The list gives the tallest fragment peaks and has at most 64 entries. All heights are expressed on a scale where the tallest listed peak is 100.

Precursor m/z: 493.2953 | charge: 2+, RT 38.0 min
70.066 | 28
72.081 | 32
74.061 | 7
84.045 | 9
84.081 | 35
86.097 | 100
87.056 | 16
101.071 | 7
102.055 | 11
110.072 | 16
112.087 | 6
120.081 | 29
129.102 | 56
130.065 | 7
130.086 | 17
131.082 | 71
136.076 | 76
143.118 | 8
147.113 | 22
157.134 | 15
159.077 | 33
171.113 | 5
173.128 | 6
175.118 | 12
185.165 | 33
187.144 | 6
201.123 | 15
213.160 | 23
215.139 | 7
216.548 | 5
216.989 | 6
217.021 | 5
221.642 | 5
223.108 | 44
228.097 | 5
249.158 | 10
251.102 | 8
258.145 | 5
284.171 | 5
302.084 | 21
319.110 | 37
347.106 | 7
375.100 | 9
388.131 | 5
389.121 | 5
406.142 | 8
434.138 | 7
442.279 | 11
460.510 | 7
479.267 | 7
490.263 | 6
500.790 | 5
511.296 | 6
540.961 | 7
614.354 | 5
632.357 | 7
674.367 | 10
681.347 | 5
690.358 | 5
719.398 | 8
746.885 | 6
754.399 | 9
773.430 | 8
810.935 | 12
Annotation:
m/z 147.113: y1 +K
m/z 284.171: y2 +H
m/z 511.296: y5 +GLG
m/z 674.367: y6 +Y
m/z 773.430: y7 +V
m/z 213.160: b2 +VL
m/z 129.102: y1-H2O
m/z 130.086: y1-NH3
m/z 185.165: a2
m/z 72.081: imm(V)
m/z 84.081: imm(K-NH3)
m/z 86.097: imm(L/I)
m/z 110.072: imm(H)
m/z 136.076: imm(Y)
Suggested sequence: VLVYGLGHK - 99%
Calculated mass: 984.5757 Da
Explained intensity: 43%
Cleavages seen: 5 of 8
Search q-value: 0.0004
From protein: HECT domain E3 ubiquitin protein ligase 4 (Hectd4, E9Q2E4)
Position in protein: 3041-3049
Observed mass: 984.576 Da

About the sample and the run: The biological material was derived from Mus musculus. Sample conditions: strain: NRAS-mutated mouse melanoma cells; material: cultured melanoma cells; medium: HAM F-12 with 10% fetal bovine serum; extract: anti-ARAF immunoprecipitation, on-bead tryptic digest. Digestion was done with trypsin. Fragment spectra were generated by HCD and measured on Q Exactive HF-X.